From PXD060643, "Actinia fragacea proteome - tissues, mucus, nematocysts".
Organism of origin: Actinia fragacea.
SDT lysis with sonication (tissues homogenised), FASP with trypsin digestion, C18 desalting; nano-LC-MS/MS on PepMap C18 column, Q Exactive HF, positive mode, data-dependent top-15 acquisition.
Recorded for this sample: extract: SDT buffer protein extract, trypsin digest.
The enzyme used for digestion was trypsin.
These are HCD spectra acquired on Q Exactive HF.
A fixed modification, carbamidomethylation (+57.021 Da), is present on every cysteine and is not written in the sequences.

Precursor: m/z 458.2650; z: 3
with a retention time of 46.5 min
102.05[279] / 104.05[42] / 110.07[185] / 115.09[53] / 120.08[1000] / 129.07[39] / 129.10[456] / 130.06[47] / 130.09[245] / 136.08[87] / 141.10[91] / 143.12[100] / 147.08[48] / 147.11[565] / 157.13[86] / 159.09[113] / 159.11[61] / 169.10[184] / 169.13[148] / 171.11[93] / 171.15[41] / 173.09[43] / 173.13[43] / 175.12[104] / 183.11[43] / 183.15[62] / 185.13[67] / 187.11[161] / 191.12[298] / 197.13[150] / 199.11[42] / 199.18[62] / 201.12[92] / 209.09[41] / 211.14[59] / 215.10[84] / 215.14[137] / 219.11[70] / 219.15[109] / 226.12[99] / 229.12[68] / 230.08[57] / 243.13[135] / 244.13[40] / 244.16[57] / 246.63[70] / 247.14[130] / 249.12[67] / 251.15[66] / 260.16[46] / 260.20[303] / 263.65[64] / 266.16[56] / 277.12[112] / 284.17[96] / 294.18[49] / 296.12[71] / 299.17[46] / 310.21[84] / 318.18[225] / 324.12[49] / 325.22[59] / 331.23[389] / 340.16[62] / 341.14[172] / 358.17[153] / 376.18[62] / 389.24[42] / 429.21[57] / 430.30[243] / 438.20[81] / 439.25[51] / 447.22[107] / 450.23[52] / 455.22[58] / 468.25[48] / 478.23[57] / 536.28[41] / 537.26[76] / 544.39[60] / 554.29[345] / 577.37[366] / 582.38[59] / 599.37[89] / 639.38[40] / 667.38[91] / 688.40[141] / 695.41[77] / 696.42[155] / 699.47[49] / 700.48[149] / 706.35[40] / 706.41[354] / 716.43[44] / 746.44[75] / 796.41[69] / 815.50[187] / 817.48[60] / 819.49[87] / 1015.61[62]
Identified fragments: y1 +K (147.11), y2 +I (260.20), y3 +A (331.23), y4 +V (430.30), y5 +F (577.37), y6 +E (706.41), y7 +L (819.49), y9 +PV (1015.61), b2 +ND (230.08), b3 +K (358.17), b4 +P (455.22), b5 +V (554.29), b6 +L (667.38), b7 +E (796.41), y1-H2O (129.10), y1-NH3 (130.09), y6-H2O (688.40), b3-H2O (340.16), b3-NH3 (341.14), b4-NH3 (438.20), b4-H2O²⁺ (219.11), b5-H2O (536.28), b5-NH3 (537.26), a6 (639.38), VA-CO internal (143.12), AI-CO internal (157.13), PV-CO internal (169.13), VA internal (171.11), AI internal (185.13), PV internal (197.13), LE-CO internal (215.14), FV-CO internal (219.15), LE internal (243.13), DK internal (244.13), FV internal (247.14), EF-CO internal (249.12), EF internal (277.12), PVL internal (310.21), FVA internal (318.18), KPV internal (325.22), EFV internal (376.18), PVLE internal (439.25), EFVA internal (447.22), E immonium (102.05), F immonium (120.08)
First choice: NDKPVLEFVAIK
P(correct): 99%
Modified residues: none
Elemental formula: C64H105N15O18
Monoisotopic mass: 1371.7762 Da
Precursor mass error: -2.2 ppm
Bonds covered: 10 of 11
Stretches of unproven order: N1-D2